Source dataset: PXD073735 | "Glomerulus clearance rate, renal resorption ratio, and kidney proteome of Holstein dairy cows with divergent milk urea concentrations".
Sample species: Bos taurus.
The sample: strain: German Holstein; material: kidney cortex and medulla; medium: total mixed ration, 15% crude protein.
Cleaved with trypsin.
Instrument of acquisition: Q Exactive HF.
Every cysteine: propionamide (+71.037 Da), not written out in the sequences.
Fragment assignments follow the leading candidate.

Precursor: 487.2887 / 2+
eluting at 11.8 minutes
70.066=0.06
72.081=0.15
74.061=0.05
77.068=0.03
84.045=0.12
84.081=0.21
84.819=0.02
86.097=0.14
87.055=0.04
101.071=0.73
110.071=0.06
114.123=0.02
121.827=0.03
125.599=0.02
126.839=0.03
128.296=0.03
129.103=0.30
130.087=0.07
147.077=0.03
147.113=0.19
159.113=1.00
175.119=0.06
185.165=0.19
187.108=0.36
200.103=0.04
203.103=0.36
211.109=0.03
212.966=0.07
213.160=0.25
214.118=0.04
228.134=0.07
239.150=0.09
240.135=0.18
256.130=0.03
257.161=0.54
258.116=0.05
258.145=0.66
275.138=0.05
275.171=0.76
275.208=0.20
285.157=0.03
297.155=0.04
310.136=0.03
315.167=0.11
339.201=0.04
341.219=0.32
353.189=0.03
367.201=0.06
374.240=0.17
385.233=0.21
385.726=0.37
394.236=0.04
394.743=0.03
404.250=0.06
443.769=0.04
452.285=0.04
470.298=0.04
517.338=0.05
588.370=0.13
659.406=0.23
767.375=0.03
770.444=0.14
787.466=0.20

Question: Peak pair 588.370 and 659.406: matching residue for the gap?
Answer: A gap of 71.036 fits alanine (A), residue mass 71.037.

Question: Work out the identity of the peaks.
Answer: y1 147.113 | y2 275.208 | y3 404.250 | y4 517.338 | y5 588.370 | y6 659.406 | y7 787.466 | y7++ 394.236 | y8++ 443.769 | b2 187.108 | b3 315.167 | y1-H2O 129.103 | y1-NH3 130.087 | y7-NH3 770.444 | y7-H2O++ 385.233 | y7-NH3++ 385.726 | b3-H2O 297.155 | a2 159.113 | immonium V 72.081 | immonium E-H2O 84.045 | immonium K-NH3 84.081 | immonium L/I 86.097 | immonium Q 101.071

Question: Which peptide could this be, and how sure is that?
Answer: SVQAAIEKK
How sure: confident, 99%
Competing matches: none